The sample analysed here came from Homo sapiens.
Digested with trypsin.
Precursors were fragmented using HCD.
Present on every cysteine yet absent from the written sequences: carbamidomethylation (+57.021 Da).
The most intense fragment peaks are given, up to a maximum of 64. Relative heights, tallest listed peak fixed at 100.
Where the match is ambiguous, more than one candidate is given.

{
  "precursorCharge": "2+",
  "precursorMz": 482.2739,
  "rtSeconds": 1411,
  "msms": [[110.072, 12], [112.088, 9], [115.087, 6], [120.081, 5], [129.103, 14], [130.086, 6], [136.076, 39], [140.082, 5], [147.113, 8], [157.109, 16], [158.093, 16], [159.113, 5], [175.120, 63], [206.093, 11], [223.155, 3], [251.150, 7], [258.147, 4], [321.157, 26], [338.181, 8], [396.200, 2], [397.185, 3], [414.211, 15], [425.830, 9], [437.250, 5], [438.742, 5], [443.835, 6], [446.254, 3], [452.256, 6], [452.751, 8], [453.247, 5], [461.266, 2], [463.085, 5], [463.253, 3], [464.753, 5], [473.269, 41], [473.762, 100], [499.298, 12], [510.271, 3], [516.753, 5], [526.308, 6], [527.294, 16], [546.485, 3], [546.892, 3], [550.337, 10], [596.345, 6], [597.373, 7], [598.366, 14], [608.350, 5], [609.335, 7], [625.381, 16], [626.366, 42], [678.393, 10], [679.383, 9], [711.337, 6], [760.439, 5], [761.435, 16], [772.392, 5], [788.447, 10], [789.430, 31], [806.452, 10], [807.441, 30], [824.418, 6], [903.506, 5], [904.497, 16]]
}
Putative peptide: RQ[Deamidated]QLVYR (more likely than not, 70%); RQQ[Deamidated]LVYR (less likely, 30%)
Localization is not certain.
Source protein: tRNA (guanine-N(7)-)-methyltransferase non-catalytic subunit WDR4 (WDR4, P57081)
Labelled peaks for the leading candidate:
175.120,y1
338.181,y2
437.250,y3
550.337,y4
678.393,y5
807.441,y6
414.211,b3
527.294,b4
626.366,b5
789.430,b6
157.109,y1-H2O
158.093,y1-NH3
321.157,y2-NH3
396.200,b3-H2O
397.185,b3-NH3
510.271,b4-NH3
608.350,b5-H2O
609.335,b5-NH3
772.392,b6-NH3
499.298,a4
598.366,a5
761.435,a6
473.269,precursor-H2O++
473.762,precursor-NH3++
112.088,imm(R-NH3)
136.076,imm(Y)